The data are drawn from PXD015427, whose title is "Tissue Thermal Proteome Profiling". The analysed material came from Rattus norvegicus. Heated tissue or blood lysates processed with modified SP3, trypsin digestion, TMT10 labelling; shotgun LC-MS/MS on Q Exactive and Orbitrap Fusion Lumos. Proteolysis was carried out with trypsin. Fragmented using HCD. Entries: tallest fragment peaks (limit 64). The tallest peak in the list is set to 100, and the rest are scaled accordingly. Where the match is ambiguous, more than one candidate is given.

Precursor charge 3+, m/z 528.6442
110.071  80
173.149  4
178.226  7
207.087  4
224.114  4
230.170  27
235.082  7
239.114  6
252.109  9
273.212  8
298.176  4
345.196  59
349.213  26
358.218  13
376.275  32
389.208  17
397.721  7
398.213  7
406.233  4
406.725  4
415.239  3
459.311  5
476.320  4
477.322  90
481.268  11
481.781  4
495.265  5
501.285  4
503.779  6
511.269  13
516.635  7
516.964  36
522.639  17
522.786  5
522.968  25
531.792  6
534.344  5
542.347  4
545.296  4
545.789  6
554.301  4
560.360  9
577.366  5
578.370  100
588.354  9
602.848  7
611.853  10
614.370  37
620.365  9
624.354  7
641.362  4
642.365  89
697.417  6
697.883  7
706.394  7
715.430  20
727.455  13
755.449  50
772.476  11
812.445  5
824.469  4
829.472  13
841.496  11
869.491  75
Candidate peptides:
1) [+229.1629]-DPSLLNHTTK[+229.1629]	firm, 99%
Molecular formula: C64[13C]8H120N16[15N]2O21 | Precursor error: +1.5 ppm | Explained intensity: 82% | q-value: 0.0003 | Protein's organism: Rattus norvegicus
Assigned peaks: [(376.28, "y1 +K[+229.1629]"), (477.32, "y2 +T"), (578.37, "y3 +T"), (715.43, "y4 +H"), (358.22, "y4++"), (829.47, "y5 +N"), (415.24, "y5++"), (620.37, "y9++"), (345.20, "b1 +[+229.1629]-D"), (642.37, "b4 +PSL"), (755.45, "b5 +L"), (869.49, "b6 +N"), (503.78, "b7++ +H"), (554.30, "b8++ +T"), (459.31, "y2-H2O"), (560.36, "y3-H2O"), (697.42, "y4-H2O"), (349.21, "y4-H2O++"), (812.45, "y5-NH3"), (406.23, "y5-H2O++"), (406.73, "y5-NH3++"), (611.85, "y9-NH3++"), (511.27, "b3-H2O"), (624.35, "b4-H2O"), (495.27, "b7-NH3++"), (545.30, "b8-H2O++"), (545.79, "b8-NH3++"), (501.29, "a3"), (614.37, "a4"), (727.46, "a5"), (841.50, "a6"), (522.64, "precursor-H2O+++"), (522.97, "precursor-NH3+++"), (224.11, "NH-CO internal"), (239.11, "HT internal"), (252.11, "NH internal"), (298.18, "PSL internal"), (110.07, "imm. H"), (230.17, "intact tag")]